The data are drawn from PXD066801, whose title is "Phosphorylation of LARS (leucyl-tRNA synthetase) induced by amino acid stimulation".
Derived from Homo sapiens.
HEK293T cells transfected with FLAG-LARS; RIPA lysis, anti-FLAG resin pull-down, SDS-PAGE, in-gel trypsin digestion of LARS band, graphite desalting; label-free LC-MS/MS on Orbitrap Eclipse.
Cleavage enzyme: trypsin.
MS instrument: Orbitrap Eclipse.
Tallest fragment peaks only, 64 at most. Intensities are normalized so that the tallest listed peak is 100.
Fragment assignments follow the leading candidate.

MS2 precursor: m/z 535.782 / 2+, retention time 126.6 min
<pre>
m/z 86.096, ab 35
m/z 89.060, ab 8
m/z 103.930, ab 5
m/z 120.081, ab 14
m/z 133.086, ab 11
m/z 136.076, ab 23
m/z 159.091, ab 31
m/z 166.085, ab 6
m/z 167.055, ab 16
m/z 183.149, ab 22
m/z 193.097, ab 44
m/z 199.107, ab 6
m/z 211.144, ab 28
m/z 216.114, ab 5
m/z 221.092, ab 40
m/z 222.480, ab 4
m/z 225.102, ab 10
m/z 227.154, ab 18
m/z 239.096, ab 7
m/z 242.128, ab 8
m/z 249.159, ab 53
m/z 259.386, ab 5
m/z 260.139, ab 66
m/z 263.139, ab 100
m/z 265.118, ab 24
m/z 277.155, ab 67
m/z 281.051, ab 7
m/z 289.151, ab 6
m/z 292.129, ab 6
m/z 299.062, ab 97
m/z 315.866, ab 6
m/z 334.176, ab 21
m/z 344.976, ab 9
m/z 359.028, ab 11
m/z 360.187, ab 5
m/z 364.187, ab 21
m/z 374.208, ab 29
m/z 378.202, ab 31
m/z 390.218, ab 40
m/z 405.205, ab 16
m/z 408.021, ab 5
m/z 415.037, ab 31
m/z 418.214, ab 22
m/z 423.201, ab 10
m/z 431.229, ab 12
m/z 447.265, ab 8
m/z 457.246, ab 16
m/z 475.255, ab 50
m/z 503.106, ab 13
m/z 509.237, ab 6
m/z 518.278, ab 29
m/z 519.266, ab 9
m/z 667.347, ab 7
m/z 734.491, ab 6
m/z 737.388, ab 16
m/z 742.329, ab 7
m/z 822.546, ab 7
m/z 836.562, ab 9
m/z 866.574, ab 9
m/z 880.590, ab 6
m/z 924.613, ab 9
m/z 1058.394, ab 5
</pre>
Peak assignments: [(166.085, "y1 +F"), (263.139, "y2 +P"), (364.187, "y3 +T"), (737.388, "y6 +PIY"), (221.092, "b2 +GY"), (334.176, "b3 +I"), (431.229, "b4 +P"), (509.237, "y4-H2O"), (193.097, "a2"), (374.208, "internal YIP"), (378.202, "internal IYT"), (475.255, "internal PIYT"), (86.096, "imm L/I"), (120.081, "imm F"), (136.076, "imm Y")]
Candidate: GYIPIYTPF (confident, 99%)
Modified residues: none; Elemental formula: C55H75N9O13; Theoretical neutral mass: 1069.5484 Da; Explained intensity: 36%; Protein match: Serine--tRNA ligase, cytoplasmic (SARS1, P49591); Protein positions: 219-227; Specificity: one end was not made by the enzyme; Order taken from the database: G1-Y2, I5-Y6